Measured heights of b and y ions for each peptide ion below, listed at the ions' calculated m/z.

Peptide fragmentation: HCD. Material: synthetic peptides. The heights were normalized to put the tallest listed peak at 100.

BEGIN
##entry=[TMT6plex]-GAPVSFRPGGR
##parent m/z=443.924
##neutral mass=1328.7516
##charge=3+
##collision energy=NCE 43
# peak_mz,int,Annotation
120.081,24,imm(F)
175.119,15,y1
193.611,4,y4^2+
232.140,2,y2
271.662,1,y5^2+
287.192,13,b1
289.162,7,y3
345.196,4,y6^2+
358.229,100,b2
386.215,48,y4
388.712,2,y7^2+
438.246,1,y8^2+
455.282,5,b3
472.779,1,b7^2+
486.772,9,y9^2+
522.291,2,y10^2+
554.350,10,b4
641.382,5,b5
END

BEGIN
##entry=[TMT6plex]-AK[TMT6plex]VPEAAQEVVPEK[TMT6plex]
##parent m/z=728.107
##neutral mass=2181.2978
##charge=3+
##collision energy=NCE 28
# peak_mz,int,Annotation
301.689,15,y3^2+
329.736,2,b2^2+
351.223,3,y4^2+
376.276,10,y1
379.270,8,b3^2+
492.318,11,b5^2+
505.318,4,y2
527.837,9,b6^2+
563.355,17,b7^2+
602.371,100,y3
627.385,29,b8^2+
658.465,1,b2
691.906,90,b9^2+
701.440,26,y4
713.393,1,y11^2+
741.440,94,b10^2+
757.534,4,b3
790.974,59,b11^2+
800.508,10,y5
929.551,5,y6
1054.666,1,b6
1057.609,2,y7
1125.703,2,b7
1128.646,1,y8
END

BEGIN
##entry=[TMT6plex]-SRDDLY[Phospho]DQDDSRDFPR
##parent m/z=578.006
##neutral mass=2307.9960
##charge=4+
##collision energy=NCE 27
# peak_mz,int,Annotation
175.119,1,y1
272.172,1,y2
294.669,4,b3^2+
352.182,22,b4^2+
389.204,100,y6^2+
408.724,1,b5^2+
419.240,7,y3
446.717,14,y7^2+
504.231,1,y8^2+
534.267,2,y4
568.260,12,y9^2+
587.753,15,b7^2+
625.773,2,y10^2+
630.928,12,b13^3+
651.782,2,b8^2+
679.951,3,b14^3+
709.295,12,b9^2+
747.288,3,y11^2+
766.809,52,b10^2+
803.830,11,y12^2+
861.344,2,y13^2+
END

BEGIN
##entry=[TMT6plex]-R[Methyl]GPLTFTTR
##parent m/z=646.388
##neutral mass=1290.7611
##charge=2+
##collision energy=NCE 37
# peak_mz,int,Annotation
175.119,100,y1
276.167,12,y2
384.750,13,b5^2+
400.287,23,b1
458.284,24,b6^2+
508.808,22,b7^2+
524.283,13,y4
768.493,9,b5
835.467,16,y7
892.489,77,y8
915.561,9,b6
1016.609,11,b7
1117.657,24,b8
END

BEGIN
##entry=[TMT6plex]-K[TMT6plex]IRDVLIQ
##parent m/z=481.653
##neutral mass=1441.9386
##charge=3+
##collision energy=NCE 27
# peak_mz,int,Annotation
147.076,56,y1
260.160,14,y2
428.810,1,b3^2+
472.313,3,y4
486.324,20,b4^2+
535.858,7,b5^2+
592.400,71,b6^2+
648.942,100,b7^2+
1183.793,1,b6
END

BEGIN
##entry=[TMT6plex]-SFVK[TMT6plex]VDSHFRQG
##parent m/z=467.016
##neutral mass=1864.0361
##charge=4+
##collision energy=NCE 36
# peak_mz,int,Annotation
204.098,3,y2
317.202,11,b1
322.667,19,y5^2+
360.199,12,y3
366.183,15,y6^2+
423.696,1,y7^2+
460.802,67,b4^2+
464.271,40,b2
473.230,2,y8^2+
507.267,81,y4
510.336,9,b5^2+
563.339,12,b3
567.850,100,b6^2+
611.366,19,b7^2+
644.326,17,y5
651.859,6,y9^2+
679.895,1,b8^2+
701.394,2,y10^2+
731.358,17,y6
774.928,1,y11^2+
846.385,16,y7
945.454,4,y8
END

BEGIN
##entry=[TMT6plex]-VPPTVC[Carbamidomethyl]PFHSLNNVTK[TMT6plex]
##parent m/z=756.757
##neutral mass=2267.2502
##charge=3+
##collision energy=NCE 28
# peak_mz,int,Annotation
329.239,100,b1
376.276,20,y1
477.323,38,y2
571.330,32,y8^2+
576.392,14,y3
632.839,30,b9^2+
676.355,47,b10^2+
690.435,16,y4
693.391,27,y10^2+
723.460,16,b5
732.897,14,b11^2+
773.406,11,y11^2+
789.919,19,b12^2+
804.478,41,y5
846.940,11,b13^2+
883.491,27,b6
896.474,27,b14^2+
917.562,19,y6
970.517,100,y15^2+
1004.594,43,y7
1127.612,24,b8
1141.653,12,y8
END

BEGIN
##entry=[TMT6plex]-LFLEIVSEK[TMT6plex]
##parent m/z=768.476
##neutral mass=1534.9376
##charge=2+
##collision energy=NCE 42
# peak_mz,int,Annotation
343.254,79,b1
376.276,44,y1
490.323,68,b2
505.318,19,y2
592.350,55,y3
603.407,35,b3
691.419,36,y4
732.449,100,b4
804.503,22,y5
845.533,38,b5
933.545,17,y6
944.602,17,b6
1031.634,6,b7
1046.630,11,y7
1160.676,2,b8
1193.698,12,y8
END